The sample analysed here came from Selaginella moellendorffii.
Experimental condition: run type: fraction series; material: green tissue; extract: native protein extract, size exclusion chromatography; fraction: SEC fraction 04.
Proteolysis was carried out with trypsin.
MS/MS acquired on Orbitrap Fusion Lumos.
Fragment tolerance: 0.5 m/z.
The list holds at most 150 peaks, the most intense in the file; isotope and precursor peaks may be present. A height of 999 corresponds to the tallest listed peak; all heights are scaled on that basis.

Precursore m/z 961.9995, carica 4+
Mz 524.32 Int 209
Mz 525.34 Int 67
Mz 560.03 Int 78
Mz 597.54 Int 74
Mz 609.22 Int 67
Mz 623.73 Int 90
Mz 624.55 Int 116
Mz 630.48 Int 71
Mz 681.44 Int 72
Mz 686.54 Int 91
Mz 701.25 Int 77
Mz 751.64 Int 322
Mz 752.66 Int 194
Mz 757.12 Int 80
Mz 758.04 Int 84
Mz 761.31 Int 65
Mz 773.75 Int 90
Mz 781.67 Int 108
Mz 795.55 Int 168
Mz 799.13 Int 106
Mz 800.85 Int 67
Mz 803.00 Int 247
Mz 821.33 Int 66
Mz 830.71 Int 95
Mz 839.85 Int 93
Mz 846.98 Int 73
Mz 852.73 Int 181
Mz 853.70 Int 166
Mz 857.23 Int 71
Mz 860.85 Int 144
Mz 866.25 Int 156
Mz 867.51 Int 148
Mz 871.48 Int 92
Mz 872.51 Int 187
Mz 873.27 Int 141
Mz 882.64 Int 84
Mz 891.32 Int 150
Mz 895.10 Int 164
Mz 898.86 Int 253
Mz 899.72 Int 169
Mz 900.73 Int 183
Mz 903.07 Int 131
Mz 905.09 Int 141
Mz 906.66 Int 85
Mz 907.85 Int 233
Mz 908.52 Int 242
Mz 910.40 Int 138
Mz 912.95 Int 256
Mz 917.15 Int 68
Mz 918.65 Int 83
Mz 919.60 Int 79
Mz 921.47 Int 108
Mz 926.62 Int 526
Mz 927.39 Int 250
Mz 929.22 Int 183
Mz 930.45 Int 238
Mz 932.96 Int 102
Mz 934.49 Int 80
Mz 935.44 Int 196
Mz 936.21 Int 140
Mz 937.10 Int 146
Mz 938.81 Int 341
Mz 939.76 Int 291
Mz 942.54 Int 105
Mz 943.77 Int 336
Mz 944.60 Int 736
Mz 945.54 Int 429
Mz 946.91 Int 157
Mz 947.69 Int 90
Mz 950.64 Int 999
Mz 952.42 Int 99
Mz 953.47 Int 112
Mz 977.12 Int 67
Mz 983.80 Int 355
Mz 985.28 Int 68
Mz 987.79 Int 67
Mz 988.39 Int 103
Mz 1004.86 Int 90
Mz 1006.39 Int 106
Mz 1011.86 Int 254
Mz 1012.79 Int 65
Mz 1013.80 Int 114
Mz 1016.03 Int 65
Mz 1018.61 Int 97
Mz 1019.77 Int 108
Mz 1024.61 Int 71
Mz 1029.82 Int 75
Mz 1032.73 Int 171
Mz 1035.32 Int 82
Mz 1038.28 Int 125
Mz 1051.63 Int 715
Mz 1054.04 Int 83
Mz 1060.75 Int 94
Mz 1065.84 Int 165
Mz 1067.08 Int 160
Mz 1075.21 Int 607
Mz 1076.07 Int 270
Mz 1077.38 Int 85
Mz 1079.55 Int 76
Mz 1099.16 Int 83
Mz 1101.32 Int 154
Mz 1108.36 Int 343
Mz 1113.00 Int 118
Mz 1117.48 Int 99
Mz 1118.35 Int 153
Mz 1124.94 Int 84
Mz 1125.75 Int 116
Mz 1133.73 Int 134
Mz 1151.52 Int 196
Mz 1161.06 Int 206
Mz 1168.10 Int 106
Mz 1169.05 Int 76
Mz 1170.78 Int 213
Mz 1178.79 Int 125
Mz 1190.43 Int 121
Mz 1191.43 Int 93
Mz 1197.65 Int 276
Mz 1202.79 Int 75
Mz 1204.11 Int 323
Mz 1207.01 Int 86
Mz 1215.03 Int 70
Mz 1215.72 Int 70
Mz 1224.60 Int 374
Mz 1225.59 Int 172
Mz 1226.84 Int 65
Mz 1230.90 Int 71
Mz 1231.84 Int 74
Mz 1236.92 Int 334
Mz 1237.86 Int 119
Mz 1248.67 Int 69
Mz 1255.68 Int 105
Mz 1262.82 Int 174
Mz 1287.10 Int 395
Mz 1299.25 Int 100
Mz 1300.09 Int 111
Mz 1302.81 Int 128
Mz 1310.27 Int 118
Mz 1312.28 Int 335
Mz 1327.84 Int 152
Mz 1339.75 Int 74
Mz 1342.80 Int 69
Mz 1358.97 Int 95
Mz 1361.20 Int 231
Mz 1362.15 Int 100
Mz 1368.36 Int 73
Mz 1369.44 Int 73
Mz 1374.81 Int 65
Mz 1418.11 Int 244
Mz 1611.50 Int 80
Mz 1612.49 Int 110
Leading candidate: not identified